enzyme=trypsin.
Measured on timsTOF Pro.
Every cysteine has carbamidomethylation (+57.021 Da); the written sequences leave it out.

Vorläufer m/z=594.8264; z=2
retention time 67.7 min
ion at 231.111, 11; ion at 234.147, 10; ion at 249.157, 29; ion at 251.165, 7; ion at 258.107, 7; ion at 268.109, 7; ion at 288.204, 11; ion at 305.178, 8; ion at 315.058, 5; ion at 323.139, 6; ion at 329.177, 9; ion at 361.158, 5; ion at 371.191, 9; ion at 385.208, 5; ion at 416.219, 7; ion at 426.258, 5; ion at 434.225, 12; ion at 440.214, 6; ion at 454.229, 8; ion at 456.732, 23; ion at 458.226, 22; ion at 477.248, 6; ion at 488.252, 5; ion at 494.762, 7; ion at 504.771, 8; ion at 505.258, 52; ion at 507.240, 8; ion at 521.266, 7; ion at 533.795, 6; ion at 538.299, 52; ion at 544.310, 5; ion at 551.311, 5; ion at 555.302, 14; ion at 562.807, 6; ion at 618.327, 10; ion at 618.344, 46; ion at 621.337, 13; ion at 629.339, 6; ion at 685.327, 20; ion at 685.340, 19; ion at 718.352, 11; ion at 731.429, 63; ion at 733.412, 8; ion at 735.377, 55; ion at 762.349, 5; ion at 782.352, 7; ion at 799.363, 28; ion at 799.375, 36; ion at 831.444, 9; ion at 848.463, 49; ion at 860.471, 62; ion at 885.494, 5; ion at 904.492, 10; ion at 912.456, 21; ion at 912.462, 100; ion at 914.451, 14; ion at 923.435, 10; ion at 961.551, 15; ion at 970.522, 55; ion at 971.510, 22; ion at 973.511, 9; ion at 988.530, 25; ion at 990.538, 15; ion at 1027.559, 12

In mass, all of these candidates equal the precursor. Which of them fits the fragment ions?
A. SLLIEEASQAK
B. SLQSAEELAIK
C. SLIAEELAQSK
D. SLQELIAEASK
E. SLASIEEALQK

D (SLQELIAEASK).

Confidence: very high
Annotation: 234.147 is y(2), 305.178 is y(3), 329.177 is b(3), 371.191 is int(LQE), 385.208 is int(IAEA), 416.219 is y(4)-H2O, 434.225 is y(4), 440.214 is b(4)-H2O, 458.226 is b(4), 494.762 is y(9)++, 505.258 is y(5), 551.311 is y(10)++, 618.344 is y(6), 731.429 is y(7), 860.471 is y(8), 970.522 is y(9)-H2O, 971.510 is y(9)-NH3, 988.530 is y(9)